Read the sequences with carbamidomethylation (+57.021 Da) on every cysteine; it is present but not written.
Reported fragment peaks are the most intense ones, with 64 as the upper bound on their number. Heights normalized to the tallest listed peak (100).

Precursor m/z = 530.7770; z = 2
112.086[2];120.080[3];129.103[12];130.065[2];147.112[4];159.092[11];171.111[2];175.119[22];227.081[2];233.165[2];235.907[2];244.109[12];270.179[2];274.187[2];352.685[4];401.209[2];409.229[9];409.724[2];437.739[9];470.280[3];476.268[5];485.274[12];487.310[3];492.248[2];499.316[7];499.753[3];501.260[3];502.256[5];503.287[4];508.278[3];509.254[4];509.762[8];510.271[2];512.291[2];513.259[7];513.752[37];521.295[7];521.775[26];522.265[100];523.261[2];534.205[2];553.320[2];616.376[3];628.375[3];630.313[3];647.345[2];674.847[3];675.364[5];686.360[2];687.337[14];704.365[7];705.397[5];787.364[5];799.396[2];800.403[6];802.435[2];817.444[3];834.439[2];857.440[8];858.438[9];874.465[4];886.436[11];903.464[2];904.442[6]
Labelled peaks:
175.119 y1 +R
274.187 y2 +V
487.310 y4 +GR
647.345 y5 +C
704.365 y6 +G
352.685 y6²⁺
817.444 y7 +L
409.229 y7²⁺
874.465 y8 +G
437.739 y8²⁺
244.109 b2 +WG
787.364 b7
886.436 b8 +V
470.280 y4-NH3
630.313 y5-NH3
687.337 y6-NH3
857.440 y8-NH3
858.438 a8
521.775 prec-H2O²⁺
522.265 prec-NH3²⁺
171.111 GL internal
112.086 immonium R-NH3
159.092 immonium W
Match: WGLGCGRVR
Certainty: very high, 99%
Monoisotopic mass: 1059.5396 Da
Precursor error: -0.2 ppm
Share of listed intensity explained: 58%
Backbone bonds with an ion: 7 of 8
Residues whose order the peaks leave open: G6-R7

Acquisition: Sample conditions: run type: standard. Ion dissociation was performed by HCD. Origin: chemical peptide synthesis.